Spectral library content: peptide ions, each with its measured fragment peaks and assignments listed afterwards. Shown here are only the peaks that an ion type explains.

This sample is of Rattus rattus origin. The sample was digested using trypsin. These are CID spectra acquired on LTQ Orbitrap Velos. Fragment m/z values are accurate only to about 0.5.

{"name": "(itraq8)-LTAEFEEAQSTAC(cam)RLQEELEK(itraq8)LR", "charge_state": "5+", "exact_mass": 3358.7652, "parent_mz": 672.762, "mz": [418.40,501.36,519.43,546.48,590.42,611.09,617.27,679.99,719.52,722.79,746.27,832.52,866.60,867.58,881.38,995.57], "i": [371,130,213,166,295,235,439,425,1000,998,473,620,317,160,459,188], "ann": ["b_1","b_2-H2O","b_2","y_6^2+","b_3","y_7^2+ or y_12-H2O^3+","y_12^3+","y_14^3+","b_4","y_15^3+","y_16^3+","y_18^3+","b_5","b_5 M+1","y_19^3+","b_6"]}
Confidence: 99%

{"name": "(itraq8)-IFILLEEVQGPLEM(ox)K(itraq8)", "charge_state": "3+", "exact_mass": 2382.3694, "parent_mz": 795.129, "mz": [418.37,451.36,453.03,469.37,497.97,517.40,561.91,565.37,581.94,598.47,631.65,678.50,679.55,724.18,727.50,904.67,905.74,937.61,938.65,994.63,995.66,1033.80,1034.79,1122.68,1123.59,1162.73,1163.74,1261.82,1262.77,1389.83,1390.82,1446.83,1447.82], "i": [181,188,93,311,356,146,141,102,263,343,162,378,111,663,319,384,140,644,230,1000,377,209,85,223,84,448,202,209,147,333,274,177,151], "ann": ["b_1","y_1","b_5^2+","y_5^2+","y_6^2+","b_6^2+","y_7^2+","b_2","b_7^2+","y_2","b_8^2+","b_3","b_3 M+1","b_10^2+","y_3","b_5","b_5 M+1","y_5","y_5 M+1","y_6","y_6 M+1","b_6","b_6 M+1","y_7","y_7 M+1","b_7","b_7 M+1","b_8","b_8 M+1","b_9","b_9 M+1","b_10","b_10 M+1"]}
Confidence: 99%

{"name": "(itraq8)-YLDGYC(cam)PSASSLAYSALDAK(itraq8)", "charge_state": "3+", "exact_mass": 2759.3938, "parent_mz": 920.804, "mz": [451.36,468.31,522.35,637.41,638.41,696.49,750.54,751.57,753.52,800.86,821.45,822.52,845.72,890.61,927.35,961.70,970.84,997.29,1062.82,1071.62,1072.75,1076.57,1077.53,1120.24,1142.65,1155.80,1331.62], "i": [462,173,558,889,127,193,879,286,145,278,526,188,838,138,345,193,152,539,208,371,148,1000,434,163,172,141,195], "ann": ["y_1","b_1","y_2","y_3","y_3 M+1","b_3","y_4","y_4 M+1","b_4 or b_11^2+","b_12-H2O^2+","y_5","y_5 M+1","b_13^2+","y_6-H2O","b_14^2+","b_15-H2O^2+","b_15^2+","b_16-H2O^2+","b_17^2+","y_7","y_7 M+1","b_6","b_6 M+1","b_18^2+","y_8","b_19^2+","b_9"]}
Confidence: 99%

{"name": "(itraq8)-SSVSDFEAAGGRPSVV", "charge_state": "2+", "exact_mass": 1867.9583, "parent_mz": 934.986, "mz": [392.32,461.33,560.39,578.38,671.48,742.54,762.50,780.52,781.49,813.57,814.62,876.59,1056.63,1057.57,1089.65,1090.63,1127.65,1198.63,1204.64,1291.64,1292.68,1390.70,1391.73,1477.74,1478.74], "i": [120,135,113,139,269,228,111,884,228,530,201,119,370,131,1000,569,141,129,157,473,278,138,118,273,230], "ann": ["b_1","b_2-H2O","b_3-H2O","b_3","y_7","y_8","b_5-H2O","b_5","b_5 M+1","y_9","y_9 M+1","b_15^2+","b_7","b_7 M+1","y_11","y_11 M+1","b_8","b_9","y_12","y_13","y_13 M+1","y_14","y_14 M+1","y_15","y_15 M+1"]}
Confidence: 99%

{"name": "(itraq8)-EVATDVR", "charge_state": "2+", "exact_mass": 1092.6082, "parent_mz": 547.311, "mz": [175.09,257.19,274.24,389.34,434.32,561.32,604.38,660.42,705.50,802.51,820.48,821.57], "i": [71,55,870,26,261,30,53,81,29,35,1000,256], "ann": ["y_1","y_2-NH3","y_2","y_3","b_1","y_5","b_3","y_6","b_4","b_5-H2O","b_5","b_5 M+1"]}
Confidence: 99%

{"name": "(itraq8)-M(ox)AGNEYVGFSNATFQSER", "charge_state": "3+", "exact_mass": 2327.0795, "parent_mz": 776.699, "mz": [391.23,452.28,493.73,519.24,571.98,613.45,666.35,667.37,689.11,781.65,820.48,832.24,838.48,934.51,935.50,952.50,969.72,986.44,987.58,1013.34,1039.58,1040.55,1085.56,1086.57,1142.56,1143.56,1226.55,1243.56,1289.60,1290.65], "i": [388,210,238,549,460,176,567,194,195,403,194,421,388,164,177,357,357,1000,376,520,343,267,921,415,556,285,262,185,291,252], "ann": ["y_3","b_1","b_6^2+","y_4","b_8^2+","y_11-H2O^2+","y_5","y_5 M+1","b_10^2+","b_12^2+","y_7-H2O","b_13^2+","y_7","y_8-H2O","y_8-NH3","y_8","b_15^2+","b_6","b_6 M+1","b_16^2+","y_9","y_9 M+1","b_7","b_7 M+1","b_8","b_8 M+1","y_11-NH3","y_11","b_9","b_9 M+1"]}
Confidence: 99%